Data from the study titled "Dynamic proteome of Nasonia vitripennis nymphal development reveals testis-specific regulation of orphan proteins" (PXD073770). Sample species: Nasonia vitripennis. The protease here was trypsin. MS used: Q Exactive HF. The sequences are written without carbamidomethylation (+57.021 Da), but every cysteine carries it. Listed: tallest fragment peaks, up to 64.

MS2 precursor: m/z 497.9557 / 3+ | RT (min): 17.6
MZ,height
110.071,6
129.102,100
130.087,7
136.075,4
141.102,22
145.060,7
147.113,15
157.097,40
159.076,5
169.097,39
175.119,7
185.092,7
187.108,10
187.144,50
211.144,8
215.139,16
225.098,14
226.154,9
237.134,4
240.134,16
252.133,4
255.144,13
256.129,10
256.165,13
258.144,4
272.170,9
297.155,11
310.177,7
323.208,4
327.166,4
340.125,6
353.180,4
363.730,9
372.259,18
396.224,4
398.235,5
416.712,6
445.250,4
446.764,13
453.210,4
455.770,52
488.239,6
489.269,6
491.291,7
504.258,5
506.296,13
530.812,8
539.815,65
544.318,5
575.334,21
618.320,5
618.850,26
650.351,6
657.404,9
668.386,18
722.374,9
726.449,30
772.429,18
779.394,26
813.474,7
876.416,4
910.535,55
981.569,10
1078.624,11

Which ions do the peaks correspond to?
{"a2": 129.10, "y10++": 539.82, "y8": 910.54, "y8++": 455.77, "b2": 157.10, "AP internal": 169.10, "y6": 726.45, "y12++": 618.85, "AP-CO internal": 141.10, "y11++": 575.33, "y13++": 668.39, "APA internal": 240.13, "y1": 147.11, "y8-H2O++": 446.76, "b3": 256.17, "y10": 1078.62, "y9": 981.57, "VS internal": 187.11, "SAP internal": 256.13, "PK internal": 226.15, "y6++": 363.73, "y10-H2O++": 530.81, "y7": 813.47, "y9++": 491.29, "PS internal": 185.09, "y1-NH3": 130.09, "SA internal": 159.08, "y7-H2O++": 398.24, "SAPA internal": 327.17, "y2-H2O": 258.14, "b5-H2O": 396.22, "PPK internal": 323.21, "PAPS internal": 353.18}

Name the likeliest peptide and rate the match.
{"GVVSAPAPSPPKKEK": "99%"}

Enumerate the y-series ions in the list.
y1, y6, y7, y8, y9, y10, y11, y12 and y13.

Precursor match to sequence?
The theoretical value, m/z 497.9558, yields a relative error of -0.3 ppm.

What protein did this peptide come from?
Uncharacterized protein (100116625, A0A7M7G319), residues 74 to 88.